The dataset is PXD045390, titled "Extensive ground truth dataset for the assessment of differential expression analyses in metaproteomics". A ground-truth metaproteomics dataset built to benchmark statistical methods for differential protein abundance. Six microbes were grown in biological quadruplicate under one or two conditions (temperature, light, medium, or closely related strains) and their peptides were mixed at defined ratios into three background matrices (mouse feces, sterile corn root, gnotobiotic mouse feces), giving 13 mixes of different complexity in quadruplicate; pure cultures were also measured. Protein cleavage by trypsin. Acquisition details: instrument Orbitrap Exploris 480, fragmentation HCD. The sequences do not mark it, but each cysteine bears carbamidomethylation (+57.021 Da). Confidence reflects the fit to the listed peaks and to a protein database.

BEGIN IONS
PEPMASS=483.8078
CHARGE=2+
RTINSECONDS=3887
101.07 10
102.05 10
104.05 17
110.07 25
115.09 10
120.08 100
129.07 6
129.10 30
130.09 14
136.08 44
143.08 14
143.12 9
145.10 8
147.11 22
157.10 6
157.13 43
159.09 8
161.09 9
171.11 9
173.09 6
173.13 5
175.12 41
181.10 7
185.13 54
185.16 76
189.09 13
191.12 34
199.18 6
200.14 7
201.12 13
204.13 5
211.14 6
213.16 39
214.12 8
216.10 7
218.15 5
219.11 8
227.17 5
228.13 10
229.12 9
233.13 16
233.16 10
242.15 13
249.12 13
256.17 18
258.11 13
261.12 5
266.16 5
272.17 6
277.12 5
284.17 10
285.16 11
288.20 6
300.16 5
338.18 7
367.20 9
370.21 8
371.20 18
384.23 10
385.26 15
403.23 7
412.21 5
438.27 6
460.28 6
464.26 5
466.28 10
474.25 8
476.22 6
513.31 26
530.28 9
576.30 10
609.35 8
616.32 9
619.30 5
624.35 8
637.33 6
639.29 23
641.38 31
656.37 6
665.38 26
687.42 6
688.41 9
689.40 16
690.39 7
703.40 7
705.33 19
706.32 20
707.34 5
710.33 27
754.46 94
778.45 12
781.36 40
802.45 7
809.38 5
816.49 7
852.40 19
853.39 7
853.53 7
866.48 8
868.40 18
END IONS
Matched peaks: {"y1+ +R": 175.12, "y2+ +I": 288.20, "y3+ +P": 385.26, "y4+ +Q": 513.31, "y5+ +Q": 641.38, "y6+ +L": 754.46, "y7+ +V": 853.53, "b2+ +LV": 213.16, "y5-NH3+": 624.35, "a2+": 185.16, "internal LQQ": 370.21, "imm(Q)": 101.07}
Top hit: LVLQQPIR
Reliability: 99%
Elemental formula: C44H79N13O11 | Theoretical neutral mass: 965.6022 Da | Mass error: -1.2 ppm | Share of listed intensity explained: 24% | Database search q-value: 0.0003 | Stretches of unproven order: none
Probably co-isolated: LAAAGFMER/2 at m/z 483.25, with b2+ 185.13, b3+ 256.17, y5+ 639.29, y6+ 710.33, y7+ 781.36, y8+ 852.40